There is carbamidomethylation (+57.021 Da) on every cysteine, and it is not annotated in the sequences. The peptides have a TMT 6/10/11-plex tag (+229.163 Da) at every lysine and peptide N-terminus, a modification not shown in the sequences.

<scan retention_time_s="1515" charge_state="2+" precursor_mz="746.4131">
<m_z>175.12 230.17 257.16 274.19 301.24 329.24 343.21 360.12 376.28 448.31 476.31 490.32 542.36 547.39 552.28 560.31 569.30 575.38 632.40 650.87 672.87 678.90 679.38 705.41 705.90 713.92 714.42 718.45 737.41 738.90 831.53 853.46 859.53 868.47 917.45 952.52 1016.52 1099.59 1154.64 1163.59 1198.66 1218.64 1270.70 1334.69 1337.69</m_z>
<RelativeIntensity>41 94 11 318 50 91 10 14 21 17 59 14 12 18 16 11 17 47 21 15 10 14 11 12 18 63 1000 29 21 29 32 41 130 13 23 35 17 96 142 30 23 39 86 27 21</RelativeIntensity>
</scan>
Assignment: VFVGNLPM(ox)DVR, probability 0.99
Modifications: oxidation on M8
Elemental formula: C64[13C]4H111N16[15N]O18S
Calculated mass: 1490.8118 Da
Mass error: -0.1 ppm
Explained intensity: 84%
Bond coverage: 7 of 10
Species: Chlamydomonas reinhardtii
Order not shown by the fragments: N5-L6, P7-D9
Assigned peaks: 175.12 y1, 230.17 intact tag, 257.16 y2-NH3, 274.19 y2, 301.24 a1, 329.24 b1, 360.12 internal-PM(ox)D, 448.31 a2, 476.31 b2, 547.39 a3, 569.30 y5-CH4SO, 575.38 b3, 632.40 b4, 714.42 precursor-CH4SO++, 737.41 precursor-H2O++, 831.53 a6, 853.46 y8-CH4SO, 859.53 b6, 917.45 y8, 952.52 y9-CH4SO, 1016.52 y9, 1099.59 y10-CH4SO, 1154.64 b9-CH4SO, 1163.59 y10, 1218.64 b9

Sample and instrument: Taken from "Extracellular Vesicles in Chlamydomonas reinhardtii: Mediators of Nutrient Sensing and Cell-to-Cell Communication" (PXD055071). The material is from Chlamydomonas reinhardtii. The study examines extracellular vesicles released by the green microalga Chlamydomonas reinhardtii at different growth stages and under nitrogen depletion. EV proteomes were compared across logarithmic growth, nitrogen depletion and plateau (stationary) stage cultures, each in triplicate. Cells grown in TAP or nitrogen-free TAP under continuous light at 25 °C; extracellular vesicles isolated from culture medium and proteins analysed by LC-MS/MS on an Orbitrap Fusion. The sample: material: extracellular vesicles from culture medium. The proteins had been digested by trypsin. Run on Orbitrap Fusion, fragmented with HCD.